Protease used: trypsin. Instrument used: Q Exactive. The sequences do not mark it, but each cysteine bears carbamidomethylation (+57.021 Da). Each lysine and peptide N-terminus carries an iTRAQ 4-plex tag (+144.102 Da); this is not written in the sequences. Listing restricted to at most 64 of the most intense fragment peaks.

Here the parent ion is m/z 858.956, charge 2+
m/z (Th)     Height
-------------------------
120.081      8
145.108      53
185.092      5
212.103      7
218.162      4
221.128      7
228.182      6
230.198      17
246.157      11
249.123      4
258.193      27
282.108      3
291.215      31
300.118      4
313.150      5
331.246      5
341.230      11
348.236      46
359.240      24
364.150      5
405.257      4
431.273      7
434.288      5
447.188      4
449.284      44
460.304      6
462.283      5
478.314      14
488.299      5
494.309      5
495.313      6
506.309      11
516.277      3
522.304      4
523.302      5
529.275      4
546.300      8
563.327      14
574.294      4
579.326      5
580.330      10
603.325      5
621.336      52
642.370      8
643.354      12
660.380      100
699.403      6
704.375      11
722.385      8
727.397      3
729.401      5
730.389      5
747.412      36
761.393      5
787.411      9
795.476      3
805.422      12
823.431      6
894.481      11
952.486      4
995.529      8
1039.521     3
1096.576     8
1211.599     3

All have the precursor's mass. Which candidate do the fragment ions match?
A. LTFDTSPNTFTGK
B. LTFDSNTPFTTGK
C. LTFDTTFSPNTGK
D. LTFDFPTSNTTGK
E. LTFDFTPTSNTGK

Option C. b and y ions with a match: 11 for A, 9 for B, 16 for C, 9 for D and 10 for E.

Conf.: 99%
Peaks accounted for: 291.22: y1 +K | 348.24: y2 +G | 449.28: y3 +T | 563.33: y4 +N | 660.38: y5 +P | 747.41: y6 +S | 894.48: y7 +F | 995.53: y8 +T | 1096.58: y9 +T | 1211.60: y10 +D | 258.19: b1 +L | 359.24: b2 +T | 506.31: b3 +F | 621.34: b4 +D | 722.39: b5 +T | 823.43: b6 +T | 431.27: y3-H2O | 546.30: y4-NH3 | 642.37: y5-H2O | 643.35: y5-NH3 | 729.40: y6-H2O | 730.39: y6-NH3 | 341.23: b2-H2O | 488.30: b3-H2O | 603.33: b4-H2O | 704.38: b5-H2O | 805.42: b6-H2O | 952.49: b7-H2O | 1039.52: b8-H2O | 230.20: a1 | 331.25: a2 | 478.31: a3 | 185.09: internal SP | 212.10: internal PN | 221.13: internal TF-CO | 249.12: internal TF | 313.15: internal PNT | 364.15: internal TFD | 120.08: immonium F | 145.11: intact tag